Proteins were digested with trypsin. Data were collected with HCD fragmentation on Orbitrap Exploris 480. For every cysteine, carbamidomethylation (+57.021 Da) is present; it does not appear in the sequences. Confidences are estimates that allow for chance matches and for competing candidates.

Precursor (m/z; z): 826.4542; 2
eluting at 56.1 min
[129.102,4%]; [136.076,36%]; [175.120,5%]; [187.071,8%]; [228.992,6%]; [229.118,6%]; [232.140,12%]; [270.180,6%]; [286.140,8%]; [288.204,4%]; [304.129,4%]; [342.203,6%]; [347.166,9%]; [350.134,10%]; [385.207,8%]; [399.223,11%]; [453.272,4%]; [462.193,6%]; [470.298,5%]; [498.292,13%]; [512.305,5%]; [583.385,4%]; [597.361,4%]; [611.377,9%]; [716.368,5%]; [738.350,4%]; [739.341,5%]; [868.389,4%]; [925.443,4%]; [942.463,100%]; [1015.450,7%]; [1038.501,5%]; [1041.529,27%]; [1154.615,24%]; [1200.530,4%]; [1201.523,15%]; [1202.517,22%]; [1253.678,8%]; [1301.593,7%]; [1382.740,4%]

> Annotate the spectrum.
175.12 (y1); 288.20 (y2); 716.37 (y6); 942.46 (y8); 1041.53 (y9); 1154.62 (y10); 1253.68 (y11); 1382.74 (y12); 270.18 (b3); 399.22 (b4); 498.29 (b5); 611.38 (b6); 925.44 (y8-NH3); 470.30 (a5); 583.39 (a6); 229.12 (int(VE)); 286.14 (int(GVE)); 342.20 (int(EVL)); 385.21 (int(GVEV))

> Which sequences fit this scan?
1. LGVEVLVPENGQEIR (confident)

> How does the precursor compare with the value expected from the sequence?
The theoretical value, m/z 826.4543, yields a relative error of -0.1 ppm.